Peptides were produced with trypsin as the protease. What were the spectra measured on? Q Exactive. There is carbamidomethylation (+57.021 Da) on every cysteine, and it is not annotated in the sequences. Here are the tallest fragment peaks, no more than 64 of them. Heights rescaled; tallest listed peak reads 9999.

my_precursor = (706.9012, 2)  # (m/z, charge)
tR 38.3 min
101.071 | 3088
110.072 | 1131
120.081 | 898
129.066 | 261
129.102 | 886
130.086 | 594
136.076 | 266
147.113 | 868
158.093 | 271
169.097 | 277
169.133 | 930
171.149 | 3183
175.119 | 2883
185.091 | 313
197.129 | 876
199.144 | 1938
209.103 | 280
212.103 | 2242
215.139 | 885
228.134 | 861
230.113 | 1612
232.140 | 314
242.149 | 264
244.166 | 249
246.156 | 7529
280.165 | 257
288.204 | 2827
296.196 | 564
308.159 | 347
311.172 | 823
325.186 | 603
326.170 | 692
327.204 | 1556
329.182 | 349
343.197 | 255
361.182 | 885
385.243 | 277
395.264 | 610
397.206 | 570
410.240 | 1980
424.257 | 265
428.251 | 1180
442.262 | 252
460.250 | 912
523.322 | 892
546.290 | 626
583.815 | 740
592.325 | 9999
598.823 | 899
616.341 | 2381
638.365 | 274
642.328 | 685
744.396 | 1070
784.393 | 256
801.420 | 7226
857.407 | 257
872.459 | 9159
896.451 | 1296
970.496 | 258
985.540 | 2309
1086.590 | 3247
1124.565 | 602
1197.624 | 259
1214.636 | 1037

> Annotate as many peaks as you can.
175.119 (y1 +R), 246.156 (y2 +A), 361.182 (y3 +D), 460.250 (y4 +V), 616.341 (y6 +GV), 744.396 (y7 +Q), 801.420 (y8 +G), 872.459 (y9 +A), 985.540 (y10 +L), 1086.590 (y11 +T), 1214.636 (y12 +Q), 199.144 (b2 +VV), 327.204 (b3 +Q), 428.251 (b4 +T), 158.093 (y1-NH3), 784.393 (y8-NH3), 1197.624 (y12-NH3), 598.823 (y12-H2O^2+), 410.240 (b4-H2O), 523.322 (b5-H2O), 171.149 (a2), 129.066 (internal AG), 197.129 (internal TL-H2O), 212.103 (internal QT-H2O), 215.139 (internal TL), 228.134 (internal VQ), 230.113 (internal QT), 242.149 (internal LAG), 311.172 (internal VQT-H2O), 325.186 (internal QTL-H2O), 329.182 (internal VQT), 343.197 (internal QTL), 101.071 (imm. Q)

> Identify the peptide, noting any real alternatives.
VVQTLAGQGVVDAR
Conf.: 0.90

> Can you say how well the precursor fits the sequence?
Against the calculated m/z of 706.8964, the error is +6.7 ppm.